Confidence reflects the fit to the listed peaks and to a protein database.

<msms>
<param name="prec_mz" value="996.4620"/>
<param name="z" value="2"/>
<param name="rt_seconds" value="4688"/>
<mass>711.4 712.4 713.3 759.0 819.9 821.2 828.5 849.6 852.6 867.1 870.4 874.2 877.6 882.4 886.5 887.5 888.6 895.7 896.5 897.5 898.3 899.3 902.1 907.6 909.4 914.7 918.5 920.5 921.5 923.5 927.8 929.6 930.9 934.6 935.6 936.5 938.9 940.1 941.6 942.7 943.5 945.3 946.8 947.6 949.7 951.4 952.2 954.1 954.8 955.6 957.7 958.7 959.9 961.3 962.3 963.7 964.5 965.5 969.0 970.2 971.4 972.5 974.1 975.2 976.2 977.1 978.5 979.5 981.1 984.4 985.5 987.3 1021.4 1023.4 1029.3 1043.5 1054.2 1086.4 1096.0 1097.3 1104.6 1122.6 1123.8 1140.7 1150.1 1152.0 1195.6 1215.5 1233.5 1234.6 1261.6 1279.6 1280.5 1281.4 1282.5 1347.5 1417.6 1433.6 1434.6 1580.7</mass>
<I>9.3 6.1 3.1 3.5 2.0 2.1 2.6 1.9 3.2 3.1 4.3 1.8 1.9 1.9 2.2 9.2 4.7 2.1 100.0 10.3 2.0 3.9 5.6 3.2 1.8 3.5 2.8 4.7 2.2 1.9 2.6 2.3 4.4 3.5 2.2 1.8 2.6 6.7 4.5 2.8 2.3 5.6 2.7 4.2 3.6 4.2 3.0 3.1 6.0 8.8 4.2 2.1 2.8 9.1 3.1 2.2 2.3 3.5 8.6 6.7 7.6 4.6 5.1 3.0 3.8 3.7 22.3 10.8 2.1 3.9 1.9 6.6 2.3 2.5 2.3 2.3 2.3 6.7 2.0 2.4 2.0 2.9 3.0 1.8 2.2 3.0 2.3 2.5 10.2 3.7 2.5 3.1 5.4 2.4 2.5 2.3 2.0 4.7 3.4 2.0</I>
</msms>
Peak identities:
y7	870.4
y16-H2O^2	887.5
y16^2	896.5
y8	971.4
y8 M+1	972.5
b10	1021.4
y9	1086.4
b11	1122.6
y10-H2O	1215.5
y10	1233.5
y10 M+1	1234.6
b12	1282.5
y12	1433.6
y12 M+1	1434.6
First choice: LSPGGFSLFDTC[+57.0215]YDLSGR 0.99
Elemental formula: C88H130N22O29S; Theoretical neutral mass: 1990.9095 Da; Explained intensity: 33%; Bond coverage: 7 of 17; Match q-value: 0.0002; Stretches of unproven order: L1-S2, P3-F6, S7-L8, Y13-R18

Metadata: Enzymatic digestion was performed using trypsin. Spectra were acquired by CID fragmentation. Fragment m/z values are accurate only to about 0.5.